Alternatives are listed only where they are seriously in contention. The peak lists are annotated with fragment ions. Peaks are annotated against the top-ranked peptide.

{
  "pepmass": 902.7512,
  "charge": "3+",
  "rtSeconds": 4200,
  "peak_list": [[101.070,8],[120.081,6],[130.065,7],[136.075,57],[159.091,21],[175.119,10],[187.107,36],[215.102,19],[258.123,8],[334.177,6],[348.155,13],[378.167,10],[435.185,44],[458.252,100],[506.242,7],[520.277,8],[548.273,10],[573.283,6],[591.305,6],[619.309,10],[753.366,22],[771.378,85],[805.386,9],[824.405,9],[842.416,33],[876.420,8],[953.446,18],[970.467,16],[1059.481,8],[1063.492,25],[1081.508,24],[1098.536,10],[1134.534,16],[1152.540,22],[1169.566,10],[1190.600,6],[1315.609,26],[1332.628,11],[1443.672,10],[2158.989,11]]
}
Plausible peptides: none found
Neutral mass: 2705.232 Da

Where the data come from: Protein digestion was performed with trypsin.